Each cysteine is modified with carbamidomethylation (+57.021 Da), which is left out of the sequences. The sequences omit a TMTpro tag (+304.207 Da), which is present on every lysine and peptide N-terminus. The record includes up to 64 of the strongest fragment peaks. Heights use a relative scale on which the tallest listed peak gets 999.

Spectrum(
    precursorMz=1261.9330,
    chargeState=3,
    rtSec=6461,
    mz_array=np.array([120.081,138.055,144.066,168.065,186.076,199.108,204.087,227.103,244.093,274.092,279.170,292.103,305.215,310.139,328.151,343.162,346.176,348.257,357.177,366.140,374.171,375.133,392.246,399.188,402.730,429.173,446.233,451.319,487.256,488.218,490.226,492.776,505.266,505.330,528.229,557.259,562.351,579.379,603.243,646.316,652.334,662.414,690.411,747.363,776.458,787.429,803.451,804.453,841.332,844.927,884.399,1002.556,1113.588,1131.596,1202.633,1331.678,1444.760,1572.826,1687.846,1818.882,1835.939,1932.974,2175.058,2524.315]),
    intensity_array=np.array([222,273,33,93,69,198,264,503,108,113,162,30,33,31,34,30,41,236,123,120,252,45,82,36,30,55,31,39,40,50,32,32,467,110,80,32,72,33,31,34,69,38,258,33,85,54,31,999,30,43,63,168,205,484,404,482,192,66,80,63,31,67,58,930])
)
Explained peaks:
y2 279.170
y4 505.266
y5 652.334
b1 392.246
b2 505.330
b3 562.351
b4 690.411
b5 804.453
b7 1002.556
b8 1131.596
b9 1202.633
b10 1331.678
b11 1444.760
b12 1572.826
b13 1687.846
b14 1818.882
b17 2175.058
y4-H2O 487.256
b5-NH3 787.429
b8-H2O 1113.588
a4 662.414
a5 776.458
internal PT 199.108
internal PE 227.103
internal QD 244.093
internal PTE-H2O 310.139
internal PTE 328.151
internal NEV 343.162
internal LQD 357.177
internal FPE 374.171
internal QDM 375.133
internal PTEA 399.188
internal LQDM 488.218
internal PTEAE 528.229
immonium F 120.081
tag ion 305.215
ID: SLGQNPTEAELQDMINEVDADGNGTIDFPEFL
Match probability: 99%
Elemental formula: C157[13C]7H252N38[15N]2O60S
Monoisotopic mass: 3782.7794 Da
Matched intensity: 69%
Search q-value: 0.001
Residues whose order the peaks leave open: P6-T7, I15-E17, V18-D27, P29-E30, F31-L32

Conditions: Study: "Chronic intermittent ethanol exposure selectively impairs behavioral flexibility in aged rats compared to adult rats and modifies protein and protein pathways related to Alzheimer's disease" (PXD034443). The biological material was derived from Rattus norvegicus. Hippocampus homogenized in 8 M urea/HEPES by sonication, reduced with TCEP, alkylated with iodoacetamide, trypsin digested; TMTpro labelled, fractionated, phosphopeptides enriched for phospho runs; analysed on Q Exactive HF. Sample details: material: hippocampus; time: aged (70 weeks old at start); tmt mix: ethanol gavage and water gavage rats; fraction: 12. The digest was prepared with trypsin. The peptides were measured on Q Exactive HF.